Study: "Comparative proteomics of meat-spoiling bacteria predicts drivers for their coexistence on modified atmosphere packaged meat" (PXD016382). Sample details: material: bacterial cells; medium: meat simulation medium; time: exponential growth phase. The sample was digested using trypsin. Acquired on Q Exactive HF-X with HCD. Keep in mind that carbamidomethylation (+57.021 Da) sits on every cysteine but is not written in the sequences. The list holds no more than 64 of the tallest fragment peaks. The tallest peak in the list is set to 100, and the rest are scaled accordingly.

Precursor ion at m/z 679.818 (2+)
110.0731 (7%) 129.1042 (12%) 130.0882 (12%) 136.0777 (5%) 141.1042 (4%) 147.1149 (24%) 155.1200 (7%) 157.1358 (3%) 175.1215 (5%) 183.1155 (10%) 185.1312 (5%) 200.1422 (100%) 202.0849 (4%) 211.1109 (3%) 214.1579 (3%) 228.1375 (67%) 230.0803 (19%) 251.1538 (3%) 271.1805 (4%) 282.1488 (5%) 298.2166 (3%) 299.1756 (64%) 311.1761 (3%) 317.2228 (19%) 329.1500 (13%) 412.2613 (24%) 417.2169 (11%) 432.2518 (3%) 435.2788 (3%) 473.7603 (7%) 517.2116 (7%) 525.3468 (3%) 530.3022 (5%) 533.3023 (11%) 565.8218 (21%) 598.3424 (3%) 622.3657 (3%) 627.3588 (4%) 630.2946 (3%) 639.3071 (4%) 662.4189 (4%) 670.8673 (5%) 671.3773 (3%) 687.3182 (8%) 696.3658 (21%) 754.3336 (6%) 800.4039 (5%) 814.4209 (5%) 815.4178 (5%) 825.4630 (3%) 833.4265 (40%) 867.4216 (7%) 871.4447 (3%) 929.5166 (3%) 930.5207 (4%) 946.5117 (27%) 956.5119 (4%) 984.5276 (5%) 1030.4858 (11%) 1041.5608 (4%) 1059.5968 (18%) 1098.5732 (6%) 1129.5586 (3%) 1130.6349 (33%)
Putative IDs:
- NDVYLDTFDEK, probability 90%
Modified residues: none
Molecular formula: C60H87N13O23
Bonds covered: 6 of 10
Measured neutral mass: 1357.621 Da
Residues the ladder does not order: N1-D2, T7-E10
Ion assignments:
m/z 129.1042: y1-H2O
m/z 130.0882: y1-NH3
m/z 136.0777: immonium Y
m/z 147.1149: y1
m/z 202.0849: a2
m/z 230.0803: b2
m/z 329.1500: b3
m/z 639.3071: y5
m/z 754.3336: y6
m/z 867.4216: y7
m/z 1030.4858: y8
m/z 1129.5586: y9